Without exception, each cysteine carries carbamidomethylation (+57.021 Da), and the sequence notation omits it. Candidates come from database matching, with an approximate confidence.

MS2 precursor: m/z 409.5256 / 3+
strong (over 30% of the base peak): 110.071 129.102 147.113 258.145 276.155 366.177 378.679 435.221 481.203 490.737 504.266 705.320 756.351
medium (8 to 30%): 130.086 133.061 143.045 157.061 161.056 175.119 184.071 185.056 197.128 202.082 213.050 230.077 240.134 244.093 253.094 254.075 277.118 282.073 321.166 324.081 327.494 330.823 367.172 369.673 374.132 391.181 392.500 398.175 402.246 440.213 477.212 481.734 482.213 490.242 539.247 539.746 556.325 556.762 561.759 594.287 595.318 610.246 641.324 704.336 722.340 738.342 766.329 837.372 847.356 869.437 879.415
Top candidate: NN(+0.98)QIDHIDEK - likely, 80% or N(+0.98)NQIDHIDEK - unlikely, 15%
The site of the modification is ambiguous.
Protein: Lumican (Lum, P51886); Taxon: Rattus norvegicus
Assignments (first sequence): immonium H = 110.071; y1-H2O = 129.102; y1-NH3 = 130.086; y1 = 147.113; a2 = 202.082; b2-NH3 = 213.050; b2 = 230.077; internal-N(+0.98)Q = 244.093; internal-DH = 253.094; y2-H2O = 258.145; y2 = 276.155; y5²⁺ = 321.166; internal-IDH = 366.177; y6-H2O²⁺ = 369.673; y6²⁺ = 378.679; y3 = 391.181; y7²⁺ = 435.221; internal-DHID = 481.203; y8-H2O²⁺ = 490.242; y8-NH3²⁺ = 490.737; y4 = 504.266; y9²⁺ = 556.762; y5 = 641.324; y6-H2O = 738.342; y6 = 756.351; y7 = 869.437

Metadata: The sample is from Rattus norvegicus. Decellularized scaffolds trypsin-digested; peptides separated on EASY-nLC 1000 nano-UHPLC, NSI ionization, analysed label-free (4D) on Orbitrap Exploris 480. Sample conditions: material: decellularized polycaprolactone fiber reinforced biotube. Digest: trypsin. These are HCD spectra.